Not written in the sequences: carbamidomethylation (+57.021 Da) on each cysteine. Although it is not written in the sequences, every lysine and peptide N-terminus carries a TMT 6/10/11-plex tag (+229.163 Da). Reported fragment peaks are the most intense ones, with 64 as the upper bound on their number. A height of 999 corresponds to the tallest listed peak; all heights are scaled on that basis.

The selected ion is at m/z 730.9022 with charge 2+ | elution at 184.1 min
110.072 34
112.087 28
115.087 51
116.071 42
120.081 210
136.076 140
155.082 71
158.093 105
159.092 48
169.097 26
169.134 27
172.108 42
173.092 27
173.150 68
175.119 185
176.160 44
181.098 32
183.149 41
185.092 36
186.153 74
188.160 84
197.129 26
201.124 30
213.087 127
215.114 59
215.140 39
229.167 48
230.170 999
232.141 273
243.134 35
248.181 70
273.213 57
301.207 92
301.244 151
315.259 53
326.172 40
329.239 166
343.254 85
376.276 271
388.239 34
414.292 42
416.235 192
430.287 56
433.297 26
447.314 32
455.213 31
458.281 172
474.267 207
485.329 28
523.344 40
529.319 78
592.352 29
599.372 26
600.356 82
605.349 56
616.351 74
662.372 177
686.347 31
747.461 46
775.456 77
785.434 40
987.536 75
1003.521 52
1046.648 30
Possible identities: {"VEFGLPDLEGR": 0.99}
Molecular formula: C63[13C]4H106N15[15N]O20
Residues whose order the peaks leave open: P6-D7, L8-E9
Labelled peaks:
| m/z | ion |
|---|---|
| 175.119 | y1 +R |
| 232.141 | y2 +G |
| 474.267 | y4 +LE |
| 686.347 | y6 +PD |
| 1003.521 | y9 +FGL |
| 329.239 | b1 +V |
| 458.281 | b2 +E |
| 605.349 | b3 +F |
| 662.372 | b4 +G |
| 775.456 | b5 +L |
| 987.536 | b7 +PD |
| 158.093 | y1-NH3 |
| 215.114 | y2-NH3 |
| 301.244 | a1 |
| 430.287 | a2 |
| 747.461 | a5 |
| 326.172 | internal-LPD |
| 455.213 | internal-PDLE |
| 112.087 | immonium R-NH3 |
| 120.081 | immonium F |
| 230.170 | tag ion |

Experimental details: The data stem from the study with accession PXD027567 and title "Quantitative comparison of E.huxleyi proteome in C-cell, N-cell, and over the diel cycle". Species sampled: Emiliania huxleyi. The sample was digested using trypsin. Which instrument and fragmentation? Q Exactive HF and HCD.